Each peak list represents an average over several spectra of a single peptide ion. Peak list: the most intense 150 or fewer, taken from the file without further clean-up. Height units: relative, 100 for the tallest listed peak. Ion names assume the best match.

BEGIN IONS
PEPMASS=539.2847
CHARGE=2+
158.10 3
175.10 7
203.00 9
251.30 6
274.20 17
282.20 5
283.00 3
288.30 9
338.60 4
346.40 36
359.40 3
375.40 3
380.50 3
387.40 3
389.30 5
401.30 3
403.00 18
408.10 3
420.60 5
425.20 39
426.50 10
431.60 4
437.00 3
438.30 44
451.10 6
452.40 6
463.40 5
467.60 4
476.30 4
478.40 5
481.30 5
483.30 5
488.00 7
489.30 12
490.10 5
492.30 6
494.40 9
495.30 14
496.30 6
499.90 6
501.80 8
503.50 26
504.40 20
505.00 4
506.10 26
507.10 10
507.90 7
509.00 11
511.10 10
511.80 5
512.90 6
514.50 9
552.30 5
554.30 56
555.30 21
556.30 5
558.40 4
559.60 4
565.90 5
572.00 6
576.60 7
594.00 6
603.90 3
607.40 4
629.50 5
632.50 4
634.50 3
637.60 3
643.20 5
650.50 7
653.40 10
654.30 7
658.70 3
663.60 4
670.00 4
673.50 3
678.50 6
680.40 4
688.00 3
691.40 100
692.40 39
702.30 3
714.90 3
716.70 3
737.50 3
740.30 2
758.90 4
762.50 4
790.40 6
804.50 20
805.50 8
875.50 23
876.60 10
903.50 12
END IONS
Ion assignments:
288.30	y2 +IR
425.20	y3 +H
554.30	y4 +E
691.40	y5 +H
346.40	y5++
804.50	y6 +I
403.00	y6++
875.50	y7 +A
438.30	y7++
203.00	b2 +AM
274.20	b3 +A
653.40	b6 +IHE
790.40	b7 +H
903.50	b8 +I
158.10	y1-NH3
555.30	y4 isotope
692.40	y5 isotope
805.50	y6 isotope
876.60	y7 isotope
Putative IDs:
1. AMAIHEHIR (confident)
Modifications: none | Molecular formula: C46H76N16O12S | Bonds covered: 7 of 8 | From protein: Inner membrane protein YfdC (yfdC, P37327) | Position in protein: 37-45 | Protein's organism: Escherichia coli | Residues whose order the peaks leave open: A1-M2

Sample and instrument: Taxon: Escherichia coli. Fragmentation used: CID. Fragment tolerance: 0.5 m/z.